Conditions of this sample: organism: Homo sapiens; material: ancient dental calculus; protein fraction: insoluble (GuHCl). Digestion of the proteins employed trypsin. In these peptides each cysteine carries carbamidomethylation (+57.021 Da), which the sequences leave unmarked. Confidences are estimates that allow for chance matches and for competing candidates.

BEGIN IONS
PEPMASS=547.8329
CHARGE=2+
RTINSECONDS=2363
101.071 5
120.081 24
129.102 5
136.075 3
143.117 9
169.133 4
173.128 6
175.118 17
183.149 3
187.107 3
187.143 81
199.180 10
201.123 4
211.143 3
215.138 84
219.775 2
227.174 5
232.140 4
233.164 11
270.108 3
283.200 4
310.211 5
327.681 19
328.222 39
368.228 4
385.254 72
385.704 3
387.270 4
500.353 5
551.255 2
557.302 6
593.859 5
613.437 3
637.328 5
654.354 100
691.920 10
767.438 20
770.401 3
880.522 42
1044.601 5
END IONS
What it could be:
1) TILLPGDPLR - secure
Formula: C50H87N13O14
Monoisotopic mass: 1093.6495 Da
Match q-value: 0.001
Identified fragments:
175.12: y1
183.15: int. LP-CO
187.14: a2
199.18: int. IL-CO
211.14: int. LP
215.14: b2
227.17: int. IL
270.11: int. PGD
310.21: b3-H2O
327.68: y6(2+)
328.22: b3
368.23: y3-NH3
385.25: y3
557.30: y5
637.33: y6-NH3
654.35: y6
767.44: y7
880.52: y8